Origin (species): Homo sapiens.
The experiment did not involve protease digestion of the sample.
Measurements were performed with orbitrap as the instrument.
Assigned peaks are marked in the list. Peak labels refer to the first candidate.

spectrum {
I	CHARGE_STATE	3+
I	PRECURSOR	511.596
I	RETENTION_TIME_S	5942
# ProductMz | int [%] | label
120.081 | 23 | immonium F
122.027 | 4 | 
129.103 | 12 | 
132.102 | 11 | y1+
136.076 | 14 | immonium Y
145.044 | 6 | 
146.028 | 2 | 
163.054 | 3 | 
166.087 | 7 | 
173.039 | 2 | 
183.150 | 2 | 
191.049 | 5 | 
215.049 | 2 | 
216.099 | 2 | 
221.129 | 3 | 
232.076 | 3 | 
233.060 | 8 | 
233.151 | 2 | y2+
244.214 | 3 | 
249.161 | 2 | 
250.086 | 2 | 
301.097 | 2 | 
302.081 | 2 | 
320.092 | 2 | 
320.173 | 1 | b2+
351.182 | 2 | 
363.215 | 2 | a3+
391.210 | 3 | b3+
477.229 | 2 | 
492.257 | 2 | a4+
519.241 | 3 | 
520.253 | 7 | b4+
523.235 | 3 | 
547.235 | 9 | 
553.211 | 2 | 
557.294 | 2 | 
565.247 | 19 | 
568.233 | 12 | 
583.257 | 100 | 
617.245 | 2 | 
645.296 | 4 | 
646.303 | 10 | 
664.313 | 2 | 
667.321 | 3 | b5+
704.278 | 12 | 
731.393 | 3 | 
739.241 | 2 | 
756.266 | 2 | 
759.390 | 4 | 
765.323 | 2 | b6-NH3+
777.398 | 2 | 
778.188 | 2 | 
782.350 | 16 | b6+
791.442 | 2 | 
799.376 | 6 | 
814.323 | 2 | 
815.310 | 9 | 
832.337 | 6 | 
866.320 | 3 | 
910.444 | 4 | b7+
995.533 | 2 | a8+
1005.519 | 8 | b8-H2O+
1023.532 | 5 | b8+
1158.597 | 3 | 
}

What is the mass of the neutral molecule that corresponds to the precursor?
With 1.00728 as the proton mass, (m/z − 1.00728) × 3 = 1531.766 Da.

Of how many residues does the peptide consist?
It contains 12 residues.

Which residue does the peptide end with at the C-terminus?
The residue is leucine or isoleucine (L/I).

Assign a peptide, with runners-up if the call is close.
RYAEFDKLYNTL (99%)

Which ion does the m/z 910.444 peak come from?
The ion observed at m/z 910.444 is b7+. It represents the first 7 residues (RYAEFDK), charge 1+.

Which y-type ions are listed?
y1 and y2.

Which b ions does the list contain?
b2, b3, b4, b5, b6, b7 and b8.